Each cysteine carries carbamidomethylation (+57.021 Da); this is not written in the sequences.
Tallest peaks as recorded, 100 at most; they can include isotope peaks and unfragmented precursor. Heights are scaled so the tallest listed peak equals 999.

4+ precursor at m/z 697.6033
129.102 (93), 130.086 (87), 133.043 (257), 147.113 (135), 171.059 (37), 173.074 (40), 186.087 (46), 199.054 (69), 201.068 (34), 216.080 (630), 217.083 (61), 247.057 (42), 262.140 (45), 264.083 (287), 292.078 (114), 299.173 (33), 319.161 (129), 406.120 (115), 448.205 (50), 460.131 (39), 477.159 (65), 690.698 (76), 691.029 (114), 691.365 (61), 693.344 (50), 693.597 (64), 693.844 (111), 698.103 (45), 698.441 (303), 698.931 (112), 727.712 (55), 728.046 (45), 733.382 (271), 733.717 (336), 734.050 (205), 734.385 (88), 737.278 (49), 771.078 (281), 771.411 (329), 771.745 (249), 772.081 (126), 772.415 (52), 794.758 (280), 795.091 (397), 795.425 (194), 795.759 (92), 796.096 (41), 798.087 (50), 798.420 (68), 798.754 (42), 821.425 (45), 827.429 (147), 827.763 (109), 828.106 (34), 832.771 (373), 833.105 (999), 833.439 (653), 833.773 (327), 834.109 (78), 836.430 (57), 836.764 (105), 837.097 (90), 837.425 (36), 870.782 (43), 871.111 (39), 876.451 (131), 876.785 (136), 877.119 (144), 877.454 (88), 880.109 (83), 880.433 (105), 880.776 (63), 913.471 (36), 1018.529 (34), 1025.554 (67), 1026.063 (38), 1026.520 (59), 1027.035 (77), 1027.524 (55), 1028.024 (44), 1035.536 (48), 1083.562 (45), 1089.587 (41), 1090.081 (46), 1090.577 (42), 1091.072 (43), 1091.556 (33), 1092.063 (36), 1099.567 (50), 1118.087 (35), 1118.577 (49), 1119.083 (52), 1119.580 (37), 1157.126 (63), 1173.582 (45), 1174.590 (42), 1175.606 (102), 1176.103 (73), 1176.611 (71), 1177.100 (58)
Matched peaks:
| m/z | ion |
|---|---|
| 147.113 | y1 |
| 262.140 | y2 |
| 319.161 | y3 |
| 448.205 | y4 |
| 737.278 | y6 |
| 1173.582 | y10 |
| 1035.536 | y18^2 |
| 690.698 | y18^3 |
| 1099.567 | y19^2 |
| 733.382 | y19^3 |
| 771.078 | y20^3 |
| 794.758 | y21^3 |
| 832.771 | y22^3 |
| 876.451 | y23^3 |
| 292.078 | b2 |
| 406.120 | b3 |
| 477.159 | b4 |
| 129.102 | y1-H2O |
| 130.086 | y1-NH3 |
| 827.429 | y14-NH3^2 |
| 913.471 | y16-NH3^2 |
| 1027.035 | y18-NH3^2 |
| 460.131 | b4-NH3 |
| 133.043 | a1 |
| 264.083 | a2 |
| 693.344 | precursor-NH3^4 |
| 186.087 | internal NA |
| 299.173 | internal NAL |
| 691.029 | y18^3+i |
| 691.365 | y18^3+2i |
| 693.597 | precursor-NH3^4+i |
| 693.844 | precursor-NH3^4+2i |
| 733.717 | y19^3+i |
| 734.050 | y19^3+2i |
| 734.385 | y19^3+3i |
| 771.411 | y20^3+i |
| 771.745 | y20^3+2i |
| 772.081 | y20^3+3i |
| 795.091 | y21^3+i |
| 795.425 | y21^3+2i |
| 795.759 | y21^3+3i |
| 833.105 | y22^3+i |
| 833.439 | y22^3+2i |
| 833.773 | y22^3+3i |
| 876.785 | y23^3+i |
| 877.119 | y23^3+2i |
| 877.454 | y23^3+3i |
| 1174.590 | y10+i |
Suggested sequence: CMNALQQVTARQGRPILICEEGDK, probability 90%
PTMs: only the fixed ones
Bonds covered: 12 of 23
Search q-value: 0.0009
Measured neutral mass: 2786.384 Da
Residues whose order the peaks leave open: Q7-R14, P15-I18, C19-E20

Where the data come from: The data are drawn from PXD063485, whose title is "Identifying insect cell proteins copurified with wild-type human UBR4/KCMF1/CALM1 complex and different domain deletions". This one is from Trichoplusia ni. Experimental condition: strain: High Five cells; material: purified recombinant human UBR4/KCMF1/CALM1 complex with copurified insect proteins; extract: HisTrap affinity and size-exclusion purification. Enzymatic digestion was performed using trypsin. Instrument: Orbitrap Exploris 480; fragmentation: HCD.